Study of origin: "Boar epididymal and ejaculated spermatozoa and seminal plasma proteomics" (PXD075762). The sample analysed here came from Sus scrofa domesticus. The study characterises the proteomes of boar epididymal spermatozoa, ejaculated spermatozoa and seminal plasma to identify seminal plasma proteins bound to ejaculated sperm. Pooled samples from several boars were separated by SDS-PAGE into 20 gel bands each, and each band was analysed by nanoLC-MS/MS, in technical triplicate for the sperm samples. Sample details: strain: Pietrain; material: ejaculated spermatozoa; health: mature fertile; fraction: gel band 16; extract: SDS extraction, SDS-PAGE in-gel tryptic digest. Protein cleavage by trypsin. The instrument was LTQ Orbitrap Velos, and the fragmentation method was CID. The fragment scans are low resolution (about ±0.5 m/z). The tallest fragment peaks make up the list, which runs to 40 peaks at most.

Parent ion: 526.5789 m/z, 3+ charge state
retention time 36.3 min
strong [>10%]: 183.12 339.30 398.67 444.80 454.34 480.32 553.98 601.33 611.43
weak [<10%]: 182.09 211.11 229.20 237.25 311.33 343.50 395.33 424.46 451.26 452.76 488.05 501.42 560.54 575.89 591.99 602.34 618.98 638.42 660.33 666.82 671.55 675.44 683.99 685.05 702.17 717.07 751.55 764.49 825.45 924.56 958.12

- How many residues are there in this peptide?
  12 residues.

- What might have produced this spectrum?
  EVQDFYRDTYNK (99%)

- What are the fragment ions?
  {"b2-H2O": 211.11, "b2": 229.20, "b3-H2O": 339.30, "y6++": 398.67, "y10-H2O+++": 444.80, "b4-H2O": 454.34, "y7++": 480.32, "y8++": 553.98, "b5-H2O": 601.33, "y9++": 611.43, "y10++": 675.44}